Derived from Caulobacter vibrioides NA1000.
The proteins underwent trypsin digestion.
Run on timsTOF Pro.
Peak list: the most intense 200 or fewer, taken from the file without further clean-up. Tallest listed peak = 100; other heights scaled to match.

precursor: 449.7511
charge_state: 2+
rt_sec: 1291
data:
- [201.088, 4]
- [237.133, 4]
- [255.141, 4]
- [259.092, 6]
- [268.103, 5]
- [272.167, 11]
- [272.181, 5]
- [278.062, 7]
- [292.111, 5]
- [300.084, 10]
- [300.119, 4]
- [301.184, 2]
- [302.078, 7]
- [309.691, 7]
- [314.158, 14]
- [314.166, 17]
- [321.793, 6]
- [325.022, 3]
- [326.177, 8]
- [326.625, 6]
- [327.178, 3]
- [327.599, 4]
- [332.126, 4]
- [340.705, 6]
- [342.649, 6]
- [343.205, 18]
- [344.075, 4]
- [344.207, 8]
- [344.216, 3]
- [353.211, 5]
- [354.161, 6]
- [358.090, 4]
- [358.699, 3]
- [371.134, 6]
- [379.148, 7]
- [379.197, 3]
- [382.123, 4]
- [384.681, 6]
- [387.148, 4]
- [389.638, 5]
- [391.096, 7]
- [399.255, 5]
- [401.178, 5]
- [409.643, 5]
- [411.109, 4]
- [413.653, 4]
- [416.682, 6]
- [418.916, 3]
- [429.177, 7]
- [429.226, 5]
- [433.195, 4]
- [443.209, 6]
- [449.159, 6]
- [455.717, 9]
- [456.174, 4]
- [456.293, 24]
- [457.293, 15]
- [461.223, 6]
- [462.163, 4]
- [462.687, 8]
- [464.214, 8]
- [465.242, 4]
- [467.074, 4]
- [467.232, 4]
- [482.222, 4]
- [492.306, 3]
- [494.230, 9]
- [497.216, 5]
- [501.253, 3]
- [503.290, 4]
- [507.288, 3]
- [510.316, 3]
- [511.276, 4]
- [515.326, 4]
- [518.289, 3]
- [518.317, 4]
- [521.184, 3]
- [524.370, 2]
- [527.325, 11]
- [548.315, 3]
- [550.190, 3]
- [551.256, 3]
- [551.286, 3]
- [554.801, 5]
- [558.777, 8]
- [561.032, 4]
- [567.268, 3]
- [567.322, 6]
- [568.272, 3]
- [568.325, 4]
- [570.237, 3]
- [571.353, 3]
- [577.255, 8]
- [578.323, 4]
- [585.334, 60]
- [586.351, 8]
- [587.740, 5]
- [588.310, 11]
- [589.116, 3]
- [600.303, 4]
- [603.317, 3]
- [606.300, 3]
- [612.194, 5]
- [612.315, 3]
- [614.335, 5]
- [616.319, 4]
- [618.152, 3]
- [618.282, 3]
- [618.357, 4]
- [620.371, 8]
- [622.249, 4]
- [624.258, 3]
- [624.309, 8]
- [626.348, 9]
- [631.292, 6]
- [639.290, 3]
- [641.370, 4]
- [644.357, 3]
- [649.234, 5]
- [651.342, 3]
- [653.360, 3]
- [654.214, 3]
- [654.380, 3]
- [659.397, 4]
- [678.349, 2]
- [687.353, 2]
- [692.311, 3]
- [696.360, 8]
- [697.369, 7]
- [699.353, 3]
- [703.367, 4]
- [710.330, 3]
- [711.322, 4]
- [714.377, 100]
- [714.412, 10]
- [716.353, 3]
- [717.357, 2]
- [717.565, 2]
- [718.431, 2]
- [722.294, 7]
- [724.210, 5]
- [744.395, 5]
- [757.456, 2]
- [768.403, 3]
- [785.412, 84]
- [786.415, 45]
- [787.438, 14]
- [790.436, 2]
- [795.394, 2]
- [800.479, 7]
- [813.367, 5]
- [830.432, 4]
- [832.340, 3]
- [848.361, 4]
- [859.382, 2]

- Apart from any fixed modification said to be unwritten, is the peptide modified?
  Yes. To be listed: deamidation on Q4.

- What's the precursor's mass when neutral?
  897.488 Da, the result of (m/z minus 1.00728) times 2.

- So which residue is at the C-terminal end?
  R (arginine).

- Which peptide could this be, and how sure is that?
  #1 LAEQ[Deamidated]IAPR	almost certain, 99%

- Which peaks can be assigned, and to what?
  * 714.377 = y6
* 785.412 = y7
* 585.334 = y5
* 786.415 = y7 isotope
* 456.293 = y4
* 343.205 = y3
* 314.166 = b3
* 457.293 = y4 isotope
* 272.167 = y2
* 326.177 = y3-NH3
* 344.207 = y3 isotope
* 696.360 = y6-H2O
* 697.369 = y6-H2O isotope
* 443.209 = b4
* 259.092 = internal-EQ[Deamidated]
* 255.141 = y2-NH3
* 201.088 = internal-AE
* 327.178 = y3-NH3 isotope

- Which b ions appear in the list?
  b3 and b4.

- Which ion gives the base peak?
  You are looking at y6 at m/z 714.377, which corresponds to the last 6 residues (EQIAPR), charge 1+.

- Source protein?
  Hypoxanthine-guanine phosphoribosyltransferase (CCNA_02297, A0A0H3CA25), residues 40 to 47.